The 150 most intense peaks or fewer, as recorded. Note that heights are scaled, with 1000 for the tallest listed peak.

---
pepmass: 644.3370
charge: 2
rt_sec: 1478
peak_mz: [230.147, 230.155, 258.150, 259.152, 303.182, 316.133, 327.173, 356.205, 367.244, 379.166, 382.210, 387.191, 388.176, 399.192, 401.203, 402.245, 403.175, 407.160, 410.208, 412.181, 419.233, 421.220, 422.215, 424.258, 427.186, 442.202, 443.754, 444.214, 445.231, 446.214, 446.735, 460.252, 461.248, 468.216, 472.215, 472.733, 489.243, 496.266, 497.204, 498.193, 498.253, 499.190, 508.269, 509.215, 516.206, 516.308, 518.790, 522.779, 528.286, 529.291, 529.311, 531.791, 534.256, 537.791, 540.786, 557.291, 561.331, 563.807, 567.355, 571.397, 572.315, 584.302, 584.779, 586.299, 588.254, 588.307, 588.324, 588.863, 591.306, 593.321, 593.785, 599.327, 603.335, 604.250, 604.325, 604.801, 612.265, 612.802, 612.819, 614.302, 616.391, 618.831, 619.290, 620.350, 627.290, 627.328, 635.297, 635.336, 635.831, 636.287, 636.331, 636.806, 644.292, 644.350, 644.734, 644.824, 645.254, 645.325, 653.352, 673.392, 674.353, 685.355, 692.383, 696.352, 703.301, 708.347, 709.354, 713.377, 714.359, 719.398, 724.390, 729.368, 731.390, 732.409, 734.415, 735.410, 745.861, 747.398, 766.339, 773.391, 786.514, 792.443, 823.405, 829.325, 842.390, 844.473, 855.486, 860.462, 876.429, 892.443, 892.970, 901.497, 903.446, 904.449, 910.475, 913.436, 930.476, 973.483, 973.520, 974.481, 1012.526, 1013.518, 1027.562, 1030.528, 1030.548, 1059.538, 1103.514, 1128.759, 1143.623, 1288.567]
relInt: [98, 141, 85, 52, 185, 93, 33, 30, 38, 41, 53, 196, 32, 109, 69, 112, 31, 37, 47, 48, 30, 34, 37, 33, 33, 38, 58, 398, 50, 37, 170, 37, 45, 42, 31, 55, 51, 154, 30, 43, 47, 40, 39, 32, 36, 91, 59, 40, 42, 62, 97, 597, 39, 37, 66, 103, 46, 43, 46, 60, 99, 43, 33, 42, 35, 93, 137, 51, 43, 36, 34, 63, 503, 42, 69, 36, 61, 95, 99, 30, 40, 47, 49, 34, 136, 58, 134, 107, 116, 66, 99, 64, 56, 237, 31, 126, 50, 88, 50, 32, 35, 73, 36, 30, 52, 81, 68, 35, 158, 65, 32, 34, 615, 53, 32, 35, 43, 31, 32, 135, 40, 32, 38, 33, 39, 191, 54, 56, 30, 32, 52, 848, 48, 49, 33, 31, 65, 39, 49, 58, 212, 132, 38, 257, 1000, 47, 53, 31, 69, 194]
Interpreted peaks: {"303.182": "y2", "402.245": "y3", "603.335": "y5", "731.390": "y6", "844.473": "y7", "901.497": "y8", "1030.528": "y9", "1143.623": "y10", "572.315": "y10 2+", "258.150": "b2", "387.191": "b3", "444.214": "b4", "557.291": "b5", "685.355": "b6", "586.299": "y5-NH3", "713.377": "y6-H2O", "714.359": "y6-NH3", "1012.526": "y9-H2O", "563.807": "y10-NH3 2+", "230.147": "a2", "635.336": "precursor-H2O 2+", "635.831": "precursor-NH3 2+", "636.331": "precursor-NH3 2+ isotope"}
Putative IDs:
- (cam)-SLEGLQSNVQR: 90%
Mods: carbamidomethylation on the N-terminus
Chemical formula: C52H90N18O20
Bonds covered: 8 of 10
Observed mass: 1286.659 Da
Order not shown by the fragments: S7-N8, Q10-R11

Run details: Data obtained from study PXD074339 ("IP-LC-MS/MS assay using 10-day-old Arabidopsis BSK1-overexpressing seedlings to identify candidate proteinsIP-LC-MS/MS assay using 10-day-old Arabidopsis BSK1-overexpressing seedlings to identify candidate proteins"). The origin of the sample is Arabidopsis thaliana. The sample: material: seedlings; time: 10 days; extract: anti-GFP immunoprecipitation. enzyme=trypsin. Data were collected with CID fragmentation on timsTOF Pro.